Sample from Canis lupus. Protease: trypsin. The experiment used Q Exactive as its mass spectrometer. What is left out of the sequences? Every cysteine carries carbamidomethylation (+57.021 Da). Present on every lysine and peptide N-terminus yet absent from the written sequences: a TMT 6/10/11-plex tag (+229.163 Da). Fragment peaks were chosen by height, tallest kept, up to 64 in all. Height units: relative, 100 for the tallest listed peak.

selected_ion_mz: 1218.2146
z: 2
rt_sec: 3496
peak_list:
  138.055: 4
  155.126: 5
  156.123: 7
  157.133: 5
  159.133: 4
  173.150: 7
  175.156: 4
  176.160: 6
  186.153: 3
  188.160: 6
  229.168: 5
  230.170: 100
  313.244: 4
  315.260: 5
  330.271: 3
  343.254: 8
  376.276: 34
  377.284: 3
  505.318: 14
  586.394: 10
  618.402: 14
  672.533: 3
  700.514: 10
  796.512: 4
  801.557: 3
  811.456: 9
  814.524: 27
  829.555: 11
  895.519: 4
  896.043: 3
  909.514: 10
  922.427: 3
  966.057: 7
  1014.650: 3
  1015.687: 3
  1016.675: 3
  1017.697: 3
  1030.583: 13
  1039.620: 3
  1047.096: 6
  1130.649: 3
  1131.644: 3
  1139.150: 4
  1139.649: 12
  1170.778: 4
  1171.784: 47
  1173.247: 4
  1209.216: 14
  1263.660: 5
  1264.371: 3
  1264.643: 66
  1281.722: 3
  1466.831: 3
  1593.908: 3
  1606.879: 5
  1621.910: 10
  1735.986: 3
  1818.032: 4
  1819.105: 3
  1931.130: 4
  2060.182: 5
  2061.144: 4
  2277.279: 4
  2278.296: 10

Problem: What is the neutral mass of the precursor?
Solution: Mass (neutral) 2434.415 Da, computed as (m/z − 1.00728) × 2.

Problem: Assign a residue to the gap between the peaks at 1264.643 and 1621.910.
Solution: A difference of 357.267 is observed; it matches lysine (K) with a TMT 6/10/11-plex tag, residue mass 357.258.

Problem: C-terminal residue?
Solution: Residue: lysine (K).

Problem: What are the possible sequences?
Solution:
1. LKECCDKPVLEK (0.99)

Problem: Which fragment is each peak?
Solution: whole tag = 230.170 | a(1)+ = 315.260 | b(1)+ = 343.254 | y(1)+ = 376.276 | y(2)+ = 505.318 | y(6)++ = 586.394 | y(3)+ = 618.402 | b(2)+ = 700.514 | y(5)-H2O+ = 796.512 | a(3)+ = 801.557 | b(7)++ = 811.456 | y(5)+ = 814.524 | b(3)+ = 829.555 | b(9)++ = 909.514 | b(10)++ = 966.057 | b(11)++ = 1030.583 | y(11)++ = 1047.096 | y(6)+ = 1171.784 | precursor-H2O++ = 1209.216 | b(6)+ = 1264.643 | a(7)+ = 1593.908 | y(9)+ = 1606.879 | b(7)+ = 1621.910 | b(9)+ = 1818.032 | b(10)+ = 1931.130